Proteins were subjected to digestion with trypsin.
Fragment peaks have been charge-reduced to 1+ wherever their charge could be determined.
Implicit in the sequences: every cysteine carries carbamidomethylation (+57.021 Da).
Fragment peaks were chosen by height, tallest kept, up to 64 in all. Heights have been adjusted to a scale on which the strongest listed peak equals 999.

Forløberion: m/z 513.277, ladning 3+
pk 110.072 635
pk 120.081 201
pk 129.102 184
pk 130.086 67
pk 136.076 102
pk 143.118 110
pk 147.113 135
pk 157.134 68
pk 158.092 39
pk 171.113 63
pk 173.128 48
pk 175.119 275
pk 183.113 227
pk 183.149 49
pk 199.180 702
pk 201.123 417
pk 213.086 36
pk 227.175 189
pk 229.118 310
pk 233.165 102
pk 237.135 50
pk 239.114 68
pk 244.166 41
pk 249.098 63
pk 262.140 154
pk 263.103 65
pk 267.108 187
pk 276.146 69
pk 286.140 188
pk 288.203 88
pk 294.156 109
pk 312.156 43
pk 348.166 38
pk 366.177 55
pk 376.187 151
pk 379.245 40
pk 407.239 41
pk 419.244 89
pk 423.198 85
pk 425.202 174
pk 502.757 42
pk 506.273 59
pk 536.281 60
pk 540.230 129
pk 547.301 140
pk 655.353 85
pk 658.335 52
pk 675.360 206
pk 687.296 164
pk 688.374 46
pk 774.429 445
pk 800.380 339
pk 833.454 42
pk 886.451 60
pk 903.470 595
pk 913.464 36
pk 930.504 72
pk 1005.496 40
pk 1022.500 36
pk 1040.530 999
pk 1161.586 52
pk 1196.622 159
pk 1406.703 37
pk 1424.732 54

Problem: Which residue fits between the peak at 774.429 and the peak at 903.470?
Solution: The residue matching the gap of 129.041 is glutamate (E), residue mass 129.043.

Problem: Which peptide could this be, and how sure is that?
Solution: LDIGVHEVQQMLR (prob. 0.99)

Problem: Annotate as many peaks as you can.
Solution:
* 175.119 = y1
* 288.203 = y2
* 419.244 = y3
* 547.301 = y4
* 675.360 = y5
* 774.429 = y6
* 903.470 = y7
* 1040.530 = y8
* 1196.622 = y10
* 655.353 = y11++
* 1424.732 = y12
* 229.118 = b2
* 158.092 = y1-NH3
* 658.335 = y5-NH3
* 886.451 = y7-NH3
* 201.123 = a2
* 143.118 = IG-CO internal
* 171.113 = IG internal
* 237.135 = VH internal
* 239.114 = HE-CO internal
* 249.098 = HE-H2O internal
* 267.108 = HE internal
* 286.140 = DIG internal
* 294.156 = GVH internal
* 348.166 = VHE-H2O internal
* 366.177 = VHE internal
* 407.239 = IGVH internal
* 423.198 = GVHE internal
* 110.072 = imm. H

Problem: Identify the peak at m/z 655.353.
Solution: That peak, m/z 655.353, is y11++: the last 11 residues (IGVHEVQQMLR), charge 2+.

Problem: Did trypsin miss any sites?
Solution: Zero missed sites.

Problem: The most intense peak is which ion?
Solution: The peak at m/z 1040.530 belongs to y8, i.e. the last 8 residues (HEVQQMLR), charge 1+.